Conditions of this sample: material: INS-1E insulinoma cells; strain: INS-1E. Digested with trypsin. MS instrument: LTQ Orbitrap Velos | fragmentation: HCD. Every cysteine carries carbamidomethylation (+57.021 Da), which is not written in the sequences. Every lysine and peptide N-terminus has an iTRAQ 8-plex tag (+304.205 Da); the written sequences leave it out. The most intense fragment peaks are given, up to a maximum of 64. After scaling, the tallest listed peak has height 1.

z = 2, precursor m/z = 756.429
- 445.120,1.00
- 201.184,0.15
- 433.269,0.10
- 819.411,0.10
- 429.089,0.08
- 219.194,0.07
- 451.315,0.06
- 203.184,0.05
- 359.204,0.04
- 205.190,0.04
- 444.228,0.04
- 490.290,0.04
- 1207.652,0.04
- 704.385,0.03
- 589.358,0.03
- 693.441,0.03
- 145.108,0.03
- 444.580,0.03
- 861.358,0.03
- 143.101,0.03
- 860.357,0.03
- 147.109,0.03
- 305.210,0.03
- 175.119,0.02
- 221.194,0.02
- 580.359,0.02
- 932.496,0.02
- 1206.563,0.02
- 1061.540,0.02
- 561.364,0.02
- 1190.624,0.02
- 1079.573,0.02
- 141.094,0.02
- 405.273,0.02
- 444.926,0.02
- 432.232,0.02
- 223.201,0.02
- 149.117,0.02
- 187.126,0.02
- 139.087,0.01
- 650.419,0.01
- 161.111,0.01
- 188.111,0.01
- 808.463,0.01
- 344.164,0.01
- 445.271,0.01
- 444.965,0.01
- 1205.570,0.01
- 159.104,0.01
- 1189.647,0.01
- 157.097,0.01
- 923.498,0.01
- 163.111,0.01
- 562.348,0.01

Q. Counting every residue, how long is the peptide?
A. 8 amino acid residues.

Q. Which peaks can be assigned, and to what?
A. y1 +K at 451.315, y2 +E at 580.359, y3 +I at 693.441, y4 +D at 808.463, y5 +D at 923.498, y7 +GV at 1079.573, b1 +Q at 433.269, b2 +G at 490.290, b3 +V at 589.358, b4 +D at 704.385, b5 +D at 819.411, b6 +I at 932.496, b7 +E at 1061.540, y2-H2O at 562.348, a1 at 405.273, a3 at 561.364, tag ion at 305.210

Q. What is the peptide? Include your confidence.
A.
1. QGVDDIEK [0.99]